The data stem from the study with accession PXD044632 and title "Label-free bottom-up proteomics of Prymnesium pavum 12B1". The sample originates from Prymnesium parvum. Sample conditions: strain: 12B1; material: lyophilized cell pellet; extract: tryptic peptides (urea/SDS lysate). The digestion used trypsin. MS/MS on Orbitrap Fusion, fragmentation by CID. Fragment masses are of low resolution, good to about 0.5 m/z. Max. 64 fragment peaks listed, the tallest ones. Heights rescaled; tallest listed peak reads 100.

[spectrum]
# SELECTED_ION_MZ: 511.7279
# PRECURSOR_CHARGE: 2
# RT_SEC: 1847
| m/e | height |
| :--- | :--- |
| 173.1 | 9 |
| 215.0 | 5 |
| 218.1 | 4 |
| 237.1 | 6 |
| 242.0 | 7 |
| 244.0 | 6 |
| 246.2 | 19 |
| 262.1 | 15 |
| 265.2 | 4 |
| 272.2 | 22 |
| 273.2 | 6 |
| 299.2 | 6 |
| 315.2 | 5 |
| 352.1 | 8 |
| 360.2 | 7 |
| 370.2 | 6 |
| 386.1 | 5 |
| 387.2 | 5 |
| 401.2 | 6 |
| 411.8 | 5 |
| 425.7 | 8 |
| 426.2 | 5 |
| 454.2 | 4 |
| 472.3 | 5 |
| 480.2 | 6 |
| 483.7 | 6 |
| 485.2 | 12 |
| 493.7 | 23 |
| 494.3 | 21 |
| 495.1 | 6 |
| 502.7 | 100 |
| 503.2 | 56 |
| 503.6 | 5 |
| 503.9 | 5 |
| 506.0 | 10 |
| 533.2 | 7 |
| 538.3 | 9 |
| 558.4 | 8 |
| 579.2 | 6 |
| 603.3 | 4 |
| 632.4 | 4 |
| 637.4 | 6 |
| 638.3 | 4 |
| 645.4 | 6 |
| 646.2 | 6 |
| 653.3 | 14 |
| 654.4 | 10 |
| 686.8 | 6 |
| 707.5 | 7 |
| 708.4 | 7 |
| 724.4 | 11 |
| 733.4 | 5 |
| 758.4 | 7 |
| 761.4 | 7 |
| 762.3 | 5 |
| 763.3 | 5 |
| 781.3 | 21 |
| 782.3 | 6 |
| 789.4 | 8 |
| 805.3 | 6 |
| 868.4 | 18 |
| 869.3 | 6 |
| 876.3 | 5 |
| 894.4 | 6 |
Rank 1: GPSGADFESR
Conf.: 99%
Elemental formula: C42H63N13O17
Calculated monoisotopic mass: 1021.4465 Da
Precursor error: -5.1 ppm
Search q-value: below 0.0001
Protein match: Adenylate kinase (AB1Y20_008904, A0AB34K562)
Taxon: Prymnesium parvum
Residues whose order the peaks leave open: G1-P2, S9-R10
Ions assigned:
262.1,y2
538.3,y4
653.3,y5
724.4,y6
781.3,y7
868.4,y8
242.0,b3
299.2,b4
370.2,b5
485.2,b6
632.4,b7
761.4,b8
352.1,b5-H2O
502.7,prec-H2O^2+
782.3,y7 isotope
869.3,y8 isotope